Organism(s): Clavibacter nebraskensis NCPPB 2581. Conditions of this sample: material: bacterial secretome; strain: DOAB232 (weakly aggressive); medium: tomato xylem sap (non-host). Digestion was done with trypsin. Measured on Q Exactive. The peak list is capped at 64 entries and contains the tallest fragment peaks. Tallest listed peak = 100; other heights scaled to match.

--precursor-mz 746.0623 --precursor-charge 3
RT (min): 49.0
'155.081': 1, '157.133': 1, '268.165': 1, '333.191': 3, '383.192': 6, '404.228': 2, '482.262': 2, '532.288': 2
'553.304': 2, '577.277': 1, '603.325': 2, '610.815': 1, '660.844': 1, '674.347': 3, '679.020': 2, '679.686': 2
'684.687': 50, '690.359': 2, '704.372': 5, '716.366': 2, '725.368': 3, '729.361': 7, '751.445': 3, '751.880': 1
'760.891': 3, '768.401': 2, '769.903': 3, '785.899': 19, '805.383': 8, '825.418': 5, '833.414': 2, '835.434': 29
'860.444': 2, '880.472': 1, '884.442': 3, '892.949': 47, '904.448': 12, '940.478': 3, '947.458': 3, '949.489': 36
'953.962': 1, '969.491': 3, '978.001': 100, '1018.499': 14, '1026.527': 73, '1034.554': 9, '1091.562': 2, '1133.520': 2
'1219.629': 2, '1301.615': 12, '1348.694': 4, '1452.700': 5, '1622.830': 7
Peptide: AIPGLDVIRPADANETAQAWK, secure
Mods: none
Formula: C99H158N28O31
Calculated mass: 2235.1648 Da
Error: +0.1 ppm
Bond coverage: 17 of 20
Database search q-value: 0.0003
Protein's organism: Clavibacter nebraskensis
Measured neutral mass: 2235.165 Da
Identified fragments:
- y18++, 978.00
- y19++, 1026.53
- y19+++, 684.69
- y16++, 892.95
- y17++, 949.49
- y15++, 835.43
- y14++, 785.90
- y9, 1018.50
- y12, 1301.62
- y13++, 729.36
- int(PGLD), 383.19
- y6, 704.37
- y16-NH3++, 884.44
- y8, 947.46
- y2, 333.19
- y18-NH3++, 969.49
- y17-H2O++, 940.48
- y5, 603.33
- y10, 1133.52
- y7, 833.41
- y3, 404.23
- y4, 532.29
- int(PGLDV), 482.26
- int(PG), 155.08
- a2, 157.13
- int(IPG), 268.17